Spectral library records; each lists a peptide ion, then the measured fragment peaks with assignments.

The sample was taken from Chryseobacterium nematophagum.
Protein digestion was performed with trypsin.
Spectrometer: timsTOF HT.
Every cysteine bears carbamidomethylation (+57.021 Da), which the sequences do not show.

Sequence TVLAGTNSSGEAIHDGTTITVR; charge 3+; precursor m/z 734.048
314.208  6 [b3]
648.332  6 [y12-NH3^2]
719.370  7
728.875  8 [y14^2]
747.437  12 [y7]
772.389  17 [y15^2]
829.414  7 [y16^2]
862.455  6
862.470  10 [y8]
912.427  5
945.975  7
999.513  54 [y9]
1161.583  5
1183.639  10 [y11]
1320.657  10 [b14-H2O]
1369.715  7 [y13]
1437.722  9
1448.699  9
1465.786  8
1466.734  30
1488.745  6
1640.796  5 [y16-NH3]
1689.845  6
1723.835  5
1757.866  28
1762.841  6
1779.872  5
1797.868  17 [y18-H2O]
1815.888  80 [y18]
1861.918  5
1867.924  12
1868.915  24 [y19-H2O]
1886.933  66 [y19]
1958.985  11
1981.999  28 [y20-H2O]
2000.017  100 [y20]
2182.096  7
2198.110  22
2198.120  17
2200.121  22 [precursor]
Confidence in the match: 99%

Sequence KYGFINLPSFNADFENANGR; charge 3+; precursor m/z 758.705
446.200  12 [int PSFN]
531.261  41 [y5]
609.339  9 [b5]
609.347  11
632.269  13 [int PSFNAD]
660.305  71 [y6]
676.859  22 [b12^2]
691.342  10
711.307  13 [y13-NH3^2]
723.383  19 [b6]
725.356  11 [b13-H2O^2]
734.872  14
747.351  11
807.374  87 [y7]
808.477  10 [a7]
836.471  100 [b7]
904.373  13
922.401  61 [y8]
993.435  29 [y9]
1002.531  12
1002.547  9 [b9-H2O]
1020.552  31 [b9]
1108.483  13
1167.612  17 [b10]
1235.648  11
1281.655  24 [b11]
1324.703  10
1353.700  23
1389.661  14
1421.625  29 [y13-NH3]
1438.637  89 [y13]
1467.730  19 [b13]
1467.739  18
1550.718  14
2158.967  42
2239.051  16
2241.040  14
2257.077  38
2273.112  28
2275.113  10
Confidence in the match: 99%

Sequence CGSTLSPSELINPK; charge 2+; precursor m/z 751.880
305.092  9 [b3]
341.183  7 [y3-NH3]
358.208  15 [y3]
370.120  10
388.128  24 [b4-H2O]
406.139  8 [b4]
447.202  6
471.295  8 [y4]
491.228  15 [a5]
501.210  10 [b5-H2O]
519.224  12 [b5]
560.256  6
570.235  12
578.261  5 [a6]
588.239  6 [b6-H2O]
606.253  13 [b6]
609.330  5
627.330  9
650.348  5
654.346  8 [int PSELIN]
713.424  6 [y6]
731.358  10
733.871  9
737.403  5
742.854  8
743.887  7
897.507  100 [y8]
984.535  82 [y9]
1097.622  26 [y10]
1198.668  10 [y11]
1250.688  6
1259.593  5 [b12]
1282.663  6
1285.710  8 [y12]
1443.703  8
1484.740  26
1501.872  7
1502.632  10
1502.749  80 [precursor]
1503.797  22
Confidence in the match: 99%